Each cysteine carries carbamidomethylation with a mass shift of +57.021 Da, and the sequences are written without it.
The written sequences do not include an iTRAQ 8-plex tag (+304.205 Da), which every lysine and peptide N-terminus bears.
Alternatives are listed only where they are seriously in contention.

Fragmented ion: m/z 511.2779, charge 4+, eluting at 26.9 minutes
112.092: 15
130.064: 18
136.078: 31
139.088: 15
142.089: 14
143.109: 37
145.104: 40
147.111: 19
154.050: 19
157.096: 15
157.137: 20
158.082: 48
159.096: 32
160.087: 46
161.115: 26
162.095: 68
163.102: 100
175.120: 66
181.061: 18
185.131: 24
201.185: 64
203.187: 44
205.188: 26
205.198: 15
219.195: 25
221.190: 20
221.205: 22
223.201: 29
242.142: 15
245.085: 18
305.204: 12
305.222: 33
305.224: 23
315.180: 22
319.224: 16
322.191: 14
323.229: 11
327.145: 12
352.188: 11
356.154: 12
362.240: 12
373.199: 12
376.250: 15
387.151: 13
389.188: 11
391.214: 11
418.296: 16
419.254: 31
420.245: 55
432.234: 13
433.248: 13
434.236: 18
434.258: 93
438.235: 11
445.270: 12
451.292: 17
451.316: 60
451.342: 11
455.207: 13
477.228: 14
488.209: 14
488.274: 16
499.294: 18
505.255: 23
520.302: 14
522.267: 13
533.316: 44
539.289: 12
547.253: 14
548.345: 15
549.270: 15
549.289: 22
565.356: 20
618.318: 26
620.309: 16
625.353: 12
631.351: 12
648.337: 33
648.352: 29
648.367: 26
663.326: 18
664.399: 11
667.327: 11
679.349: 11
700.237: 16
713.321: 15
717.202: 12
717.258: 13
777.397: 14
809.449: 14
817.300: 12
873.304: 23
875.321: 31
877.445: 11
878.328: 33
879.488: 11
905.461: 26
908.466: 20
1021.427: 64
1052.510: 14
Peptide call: EVDEQM[Oxidation]LAIQNK
How sure: fairly confident, 90%
Modifications: oxidation on M6
Molecular formula: C73[13C]14H148N22[15N]2O29S
Error: -7.3 ppm
Intensity explained: 13%
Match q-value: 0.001
Protein's organism: Felis catus
Precursor neutral mass: 2041.082 Da
Order not fixed by the main ion series: M6-Q10
Ion assignments: {"b1": 434.258, "y1": 451.316, "b2": 533.316, "y2-NH3": 548.345, "y2": 565.356, "b3": 648.352, "b4": 777.397, "b5": 905.461}

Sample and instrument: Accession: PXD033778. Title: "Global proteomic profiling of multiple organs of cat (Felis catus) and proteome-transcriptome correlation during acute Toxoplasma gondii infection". The sample was obtained from Felis catus. The sample: time: 7 days post-infection. The proteins underwent trypsin digestion. Instrument | TripleTOF 5600.